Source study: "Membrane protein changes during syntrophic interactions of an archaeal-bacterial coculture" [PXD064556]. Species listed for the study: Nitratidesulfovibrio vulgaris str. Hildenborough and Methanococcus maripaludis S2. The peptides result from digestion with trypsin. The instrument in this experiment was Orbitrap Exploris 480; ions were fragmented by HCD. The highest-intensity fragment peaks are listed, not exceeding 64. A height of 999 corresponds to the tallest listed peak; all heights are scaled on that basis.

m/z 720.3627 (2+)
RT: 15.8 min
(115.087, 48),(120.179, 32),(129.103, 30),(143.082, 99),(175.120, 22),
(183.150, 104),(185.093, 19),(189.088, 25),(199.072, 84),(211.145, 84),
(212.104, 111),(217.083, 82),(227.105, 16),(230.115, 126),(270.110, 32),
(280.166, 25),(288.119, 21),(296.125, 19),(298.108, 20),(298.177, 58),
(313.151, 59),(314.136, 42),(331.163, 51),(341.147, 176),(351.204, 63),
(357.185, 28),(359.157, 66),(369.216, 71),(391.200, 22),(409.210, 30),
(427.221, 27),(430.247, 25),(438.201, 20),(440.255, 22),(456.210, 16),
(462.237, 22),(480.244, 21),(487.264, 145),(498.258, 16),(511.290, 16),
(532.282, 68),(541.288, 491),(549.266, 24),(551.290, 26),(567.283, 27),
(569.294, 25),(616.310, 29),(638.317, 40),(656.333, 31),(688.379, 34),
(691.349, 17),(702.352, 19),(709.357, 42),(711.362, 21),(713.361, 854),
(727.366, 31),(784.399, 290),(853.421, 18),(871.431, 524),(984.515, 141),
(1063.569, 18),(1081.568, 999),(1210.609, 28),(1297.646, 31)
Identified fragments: {"y1 +R": 175.120, "y4 +PTG": 430.247, "y5 +G": 487.264, "y6 +E": 616.310, "y7 +P": 713.361, "y7++": 357.185, "y8 +A": 784.399, "y9 +S": 871.431, "y10 +L": 984.515, "y11 +P": 1081.568, "y11++": 541.288, "y12 +E": 1210.609, "y13 +S": 1297.646, "b2 +AA": 143.082, "b3 +S": 230.115, "b4 +E": 359.157, "b5 +P": 456.210, "b6 +L": 569.294, "b7 +S": 656.333, "b8 +A": 727.366, "y9-H2O": 853.421, "y11-H2O++": 532.282, "b3-H2O": 212.104, "b4-H2O": 341.147, "b5-H2O": 438.201, "b6-H2O": 551.290, "b7-H2O": 638.317, "b8-H2O": 709.357, "a2": 115.087, "a4": 331.163, "parent-H2O++": 711.362, "internal PL-CO": 183.150, "internal SE-CO": 189.088, "internal SE-H2O": 199.072, "internal PL": 211.145, "internal SE": 217.083, "internal EP": 227.105, "internal ASE-H2O": 270.110, "internal PLS-H2O": 280.166, "internal ASE": 288.119, "internal SEP-H2O": 296.125, "internal PLS": 298.177, "internal GPTG": 313.151, "internal SEP": 314.136, "internal PLSA": 369.216, "internal SEPL": 427.221}
Interpretation: AASEPLSAPEGPTGR
Posterior probability: 99%
PTMs: none
Chemical formula: C60H98N18O23
Theoretical neutral mass: 1438.7052 Da
Source protein: Pyruvate ferredoxin oxidoreductase, alpha subunit (porA, Q72BR5)
Organism: Nitratidesulfovibrio vulgaris